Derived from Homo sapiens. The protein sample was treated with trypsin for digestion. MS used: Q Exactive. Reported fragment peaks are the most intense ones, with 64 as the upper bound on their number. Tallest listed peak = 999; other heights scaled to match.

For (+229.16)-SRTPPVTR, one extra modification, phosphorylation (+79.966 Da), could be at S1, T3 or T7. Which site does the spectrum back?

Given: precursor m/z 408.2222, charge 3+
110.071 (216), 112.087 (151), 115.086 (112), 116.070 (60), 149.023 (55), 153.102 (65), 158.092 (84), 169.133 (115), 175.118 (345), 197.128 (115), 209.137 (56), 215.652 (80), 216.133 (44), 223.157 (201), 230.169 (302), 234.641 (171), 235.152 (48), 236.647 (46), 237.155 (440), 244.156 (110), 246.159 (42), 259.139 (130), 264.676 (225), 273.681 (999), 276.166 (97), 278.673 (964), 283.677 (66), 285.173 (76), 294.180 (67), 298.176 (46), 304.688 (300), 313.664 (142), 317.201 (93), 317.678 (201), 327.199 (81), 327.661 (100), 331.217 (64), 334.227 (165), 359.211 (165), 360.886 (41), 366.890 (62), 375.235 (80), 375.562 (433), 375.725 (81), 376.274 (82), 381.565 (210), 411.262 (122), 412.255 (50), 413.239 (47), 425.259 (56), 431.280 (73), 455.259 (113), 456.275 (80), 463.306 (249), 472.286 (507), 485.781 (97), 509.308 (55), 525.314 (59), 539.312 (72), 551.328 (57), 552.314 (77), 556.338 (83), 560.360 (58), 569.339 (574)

On the basis of b2++ at 237.155 and b1+ at 317.201, the site that fits is T3, not S1. The ions b3++ at 327.661, y4+ at 472.286 and y5+ at 569.339 fit T3 and not T7. The residue carrying it is T3: (+229.16)-SRT(+79.97)PPVTR.

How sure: 99%
Peaks accounted for:
175.118: y1+
276.166: y2+
375.235: y3+
472.286: y4+
236.647: y4++
569.339: y5+
285.173: y5++
317.201: b1+
237.155: b2++
327.661: b3++
158.092: y1-NH3+
259.139: y2-NH3+
455.259: y4-NH3+
551.328: y5-H2O+
552.314: y5-NH3+
456.275: b2-NH3+
556.338: b3-H3PO4+
278.673: b3-H3PO4++
327.199: b4-H3PO4++
375.725: b5-H3PO4++
425.259: b6-H3PO4++
375.562: precursor-H3PO4+++
169.133: internal PV-CO
197.128: internal PV
294.180: internal PPV
298.176: internal PVT
112.087: immonium R-NH3
230.169: cleaved tag